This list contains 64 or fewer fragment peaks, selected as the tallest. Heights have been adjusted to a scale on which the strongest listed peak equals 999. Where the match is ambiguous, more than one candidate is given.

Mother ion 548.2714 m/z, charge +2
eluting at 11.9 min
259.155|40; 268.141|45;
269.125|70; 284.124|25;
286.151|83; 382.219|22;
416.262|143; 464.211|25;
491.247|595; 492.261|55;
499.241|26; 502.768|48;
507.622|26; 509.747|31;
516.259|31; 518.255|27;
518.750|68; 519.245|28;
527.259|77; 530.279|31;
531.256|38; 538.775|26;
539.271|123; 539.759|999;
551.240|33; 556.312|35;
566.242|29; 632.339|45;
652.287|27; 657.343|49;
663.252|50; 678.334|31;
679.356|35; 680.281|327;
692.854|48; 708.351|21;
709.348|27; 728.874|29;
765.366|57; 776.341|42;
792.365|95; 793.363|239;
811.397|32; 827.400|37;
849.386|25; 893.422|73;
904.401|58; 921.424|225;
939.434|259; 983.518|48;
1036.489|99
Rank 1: RFC[Carbamidomethyl]SELQR - almost certain
Modified residues: carbamidomethylation on C3
Molecular formula: C45H74N16O14S
Calculated mass: 1094.5291 Da
Mass error: -0.8 ppm
Bonds covered: 7 of 7
Protein's organism: Myxococcus xanthus
Measured neutral mass: 1094.528 Da
Fragment ions:
y2-NH3: 286.151
y3: 416.262
b3: 464.211
parent-H2O²⁺: 539.271
parent-NH3²⁺: 539.759
b4: 551.240
y5: 632.339
a5: 652.287
b5-NH3: 663.252
b5: 680.281
a6: 765.366
b6-NH3: 776.341
y6: 792.365
b6: 793.363
b7-NH3: 904.401
b7: 921.424
y7: 939.434

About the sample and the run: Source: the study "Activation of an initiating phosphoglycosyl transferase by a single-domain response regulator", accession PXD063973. The sample was sourced from Myxococcus xanthus DK 1622. Recorded for this sample: strain: DK1622 background; material: cells. Digestion was done with trypsin. Precursors were fragmented using HCD; instrument: Orbitrap Exploris 480.